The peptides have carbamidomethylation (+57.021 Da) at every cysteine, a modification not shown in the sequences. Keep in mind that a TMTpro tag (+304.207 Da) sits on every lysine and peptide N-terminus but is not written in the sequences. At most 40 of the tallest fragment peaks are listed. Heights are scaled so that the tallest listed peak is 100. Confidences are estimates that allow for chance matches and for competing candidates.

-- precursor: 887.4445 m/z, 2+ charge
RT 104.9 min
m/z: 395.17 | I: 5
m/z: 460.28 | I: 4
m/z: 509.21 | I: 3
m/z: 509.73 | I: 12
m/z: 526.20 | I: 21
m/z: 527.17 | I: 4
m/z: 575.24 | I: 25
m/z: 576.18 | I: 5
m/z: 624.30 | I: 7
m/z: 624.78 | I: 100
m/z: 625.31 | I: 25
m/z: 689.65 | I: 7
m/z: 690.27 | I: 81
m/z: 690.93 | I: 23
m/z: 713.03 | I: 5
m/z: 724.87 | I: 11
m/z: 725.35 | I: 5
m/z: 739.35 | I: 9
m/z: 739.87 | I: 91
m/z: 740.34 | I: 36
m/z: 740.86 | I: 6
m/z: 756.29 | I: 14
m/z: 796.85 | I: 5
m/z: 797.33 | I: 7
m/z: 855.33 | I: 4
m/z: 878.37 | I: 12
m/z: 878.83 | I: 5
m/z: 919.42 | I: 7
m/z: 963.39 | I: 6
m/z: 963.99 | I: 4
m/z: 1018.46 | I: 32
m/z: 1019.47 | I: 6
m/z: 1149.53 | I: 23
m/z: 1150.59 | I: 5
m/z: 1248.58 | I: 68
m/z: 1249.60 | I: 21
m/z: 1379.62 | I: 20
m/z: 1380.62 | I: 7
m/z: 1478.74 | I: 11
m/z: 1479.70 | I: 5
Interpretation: NLDSNAVMVMVNY
Confidence: very strong
Modified residues: only the fixed ones
Theoretical neutral mass: 1772.8762 Da
Mass error: -1.0 ppm
Backbone bonds with an ion: 6 of 12
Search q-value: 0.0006
Cleavage: one end was not made by the enzyme
Stretches of unproven order: N1-A6, N12-Y13
Marked peaks: 395.17 is y3 | 509.21 is y4-NH3 | 526.20 is y4 | 527.17 is y4 M+1 | 625.31 is y5 | 739.35 is y6-NH3 | 756.29 is y6 | 855.33 is y7 | 878.37 is precursor-H2O^2+ | 919.42 is b6 | 1018.46 is b7 | 1019.47 is b7 M+1 | 1149.53 is b8 | 1150.59 is b8 M+1 | 1248.58 is b9 | 1249.60 is b9 M+1 | 1379.62 is b10 | 1380.62 is b10 M+1 | 1478.74 is b11 | 1479.70 is b11 M+1

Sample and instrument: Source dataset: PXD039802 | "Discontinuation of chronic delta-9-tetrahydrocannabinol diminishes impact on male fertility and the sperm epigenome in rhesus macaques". The specimen is from Macaca mulatta. Sample conditions: run type: fraction series; material: seminal fluid; mixed conditions: pre-THC, moderate THC, heavy THC and post-discontinuation samples plus pooled reference. Digestion: trypsin. Acquired on Orbitrap Fusion. Fragment masses are of low resolution, good to about 0.5 m/z.